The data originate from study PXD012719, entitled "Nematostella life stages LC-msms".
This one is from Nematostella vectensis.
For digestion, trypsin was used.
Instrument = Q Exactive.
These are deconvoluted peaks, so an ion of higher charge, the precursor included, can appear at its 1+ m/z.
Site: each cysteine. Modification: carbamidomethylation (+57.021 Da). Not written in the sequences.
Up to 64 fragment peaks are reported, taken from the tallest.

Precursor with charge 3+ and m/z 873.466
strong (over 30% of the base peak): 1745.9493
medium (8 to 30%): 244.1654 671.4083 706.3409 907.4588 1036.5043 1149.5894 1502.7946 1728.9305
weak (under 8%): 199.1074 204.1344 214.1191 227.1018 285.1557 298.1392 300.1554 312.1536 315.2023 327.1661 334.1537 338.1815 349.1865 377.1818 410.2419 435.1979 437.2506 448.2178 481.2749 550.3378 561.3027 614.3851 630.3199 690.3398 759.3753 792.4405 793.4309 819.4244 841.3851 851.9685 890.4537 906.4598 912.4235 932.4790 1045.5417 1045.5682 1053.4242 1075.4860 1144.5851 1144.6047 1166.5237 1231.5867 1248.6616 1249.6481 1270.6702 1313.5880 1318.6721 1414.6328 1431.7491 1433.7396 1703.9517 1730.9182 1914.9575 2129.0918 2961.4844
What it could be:
#1 AAAYALESLPVVNAVIEDNQIVYR	near certain, 99%
Modifications: none | Source protein: Dihydrolipoyllysine-residue succinyltransferase component of 2-oxoglutarate dehydrogenase complex, mitochondrial (NEMVEDRAFT_v1g228101, A7RIS0) | Position in protein: 28-51 | Neutral mass: 2617.376 Da | Stretches of unproven order: S8-L9, P10-V12, N13-A14, N19-Q20, Y23-R24
Peak labels: 1149.5894 (y9), 1036.5043 (y8), 1728.9305 (y15), 907.4588 (y7), 338.1815 (y2), 1248.6616 (y10), 890.4537 (b9), 214.1191 (b3), 792.4405 (y6), 448.2178 (b5), 690.3398 (b7), 285.1557 (internal VNA), 561.3027 (b6), 377.1818 (b4), 1433.7396 (y12), 437.2506 (y3), 481.2749 (internal PVVNA), 410.2419 (internal PVVN), 349.1865 (a4), 759.3753 (b8-H2O), 550.3378 (y4)